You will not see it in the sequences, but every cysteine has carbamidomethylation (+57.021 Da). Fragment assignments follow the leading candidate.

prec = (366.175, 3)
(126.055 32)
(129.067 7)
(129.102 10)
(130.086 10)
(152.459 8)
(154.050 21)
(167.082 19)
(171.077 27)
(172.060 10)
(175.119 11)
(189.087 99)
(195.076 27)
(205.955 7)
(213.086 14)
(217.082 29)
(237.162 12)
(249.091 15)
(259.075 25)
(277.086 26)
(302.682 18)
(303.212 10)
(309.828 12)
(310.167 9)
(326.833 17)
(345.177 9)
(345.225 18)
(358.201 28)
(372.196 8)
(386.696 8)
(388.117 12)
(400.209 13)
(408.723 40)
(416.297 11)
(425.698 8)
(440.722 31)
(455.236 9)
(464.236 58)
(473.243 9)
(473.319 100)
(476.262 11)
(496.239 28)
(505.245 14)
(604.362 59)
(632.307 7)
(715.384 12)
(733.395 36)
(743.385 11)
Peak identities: 303.212 -> y2 +RK, 416.297 -> y3 +L, 473.319 -> y4 +G, 237.162 -> y4^2, 604.362 -> y5 +M, 302.682 -> y5^2, 733.395 -> y6 +E, 440.722 -> y7^2 +M[Oxidation], 505.245 -> y8^2 +E, 217.082 -> b2 +SE, 129.102 -> y1-H2O, 130.086 -> y1-NH3, 715.384 -> y6-H2O, 358.201 -> y6-H2O^2, 408.723 -> y7-CH4SO^2, 473.243 -> y8-CH4SO^2, 496.239 -> y8-H2O^2, 189.087 -> a2, 249.091 -> internal-EM[Oxidation]-CO, 259.075 -> internal-EM[Oxidation]-H2O, 277.086 -> internal-EM[Oxidation]
Match: SEM[Oxidation]EMGLRK
Estimated confidence: 99%
Also possible: none close
PTMs: oxidation on M3 | Formula: C43H77N13O16S2 | Calculated monoisotopic mass: 1095.5053 Da | Share of listed intensity explained: 61% | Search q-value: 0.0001 | From protein: Hexokinase-1 (Hk1, P17710) | Position in protein: 549-557 | Measured neutral mass: 1095.503 Da | Order not fixed by the main ion series: R8-K9

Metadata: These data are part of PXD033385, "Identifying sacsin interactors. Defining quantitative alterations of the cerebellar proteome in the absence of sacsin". Organisms in this study: Homo sapiens and Mus musculus. Conditions of this sample: strain: C57BL/6; material: cerebellum; genotype: wild type; extract: whole tissue lysate (8 M urea); method: Orbitrap Exploris 480. Cleavage enzyme: trypsin. Fragmentation was done with HCD.